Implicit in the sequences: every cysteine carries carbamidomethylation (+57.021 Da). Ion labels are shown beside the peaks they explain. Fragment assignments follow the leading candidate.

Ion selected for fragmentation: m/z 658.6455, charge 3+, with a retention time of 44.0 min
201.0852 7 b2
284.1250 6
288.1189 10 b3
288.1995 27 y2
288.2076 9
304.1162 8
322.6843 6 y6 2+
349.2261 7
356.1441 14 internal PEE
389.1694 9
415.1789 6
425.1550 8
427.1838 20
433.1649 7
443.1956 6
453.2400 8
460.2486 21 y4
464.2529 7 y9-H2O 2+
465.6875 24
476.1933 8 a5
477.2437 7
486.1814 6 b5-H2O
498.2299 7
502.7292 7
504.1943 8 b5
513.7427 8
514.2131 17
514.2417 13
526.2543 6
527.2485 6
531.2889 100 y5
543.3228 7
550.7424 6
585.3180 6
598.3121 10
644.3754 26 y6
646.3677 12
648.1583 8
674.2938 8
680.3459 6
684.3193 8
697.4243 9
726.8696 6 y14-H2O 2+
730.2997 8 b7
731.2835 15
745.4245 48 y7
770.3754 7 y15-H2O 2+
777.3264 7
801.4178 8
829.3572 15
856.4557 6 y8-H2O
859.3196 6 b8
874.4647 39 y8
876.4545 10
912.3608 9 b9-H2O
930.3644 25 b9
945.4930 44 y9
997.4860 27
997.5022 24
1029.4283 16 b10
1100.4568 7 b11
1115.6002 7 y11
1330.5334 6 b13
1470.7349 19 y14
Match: AESESPEEAVAETLAGDLR
Est. probability: 99%
Competing matches: nothing close
Modifications: none
Elemental formula: C81H132N22O35
Calculated mass: 1972.9225 Da
Backbone bonds with an ion: 13 of 18
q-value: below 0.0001
From protein: Tetratricopeptide repeat family protein (CCNA_00141, A0A0H3C4K3)
Residues: 58-76
Organism: Caulobacter vibrioides
Measured neutral mass: 1972.915 Da
Residues whose order the peaks leave open: A1-E2, E4-S5, P6-E7, G16-D17, L18-R19

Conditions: The sample comes from Caulobacter vibrioides NA1000. The sample: strain: NA1000; material: whole cells. Peptides were produced with trypsin as the protease. The spectra were recorded on timsTOF Pro.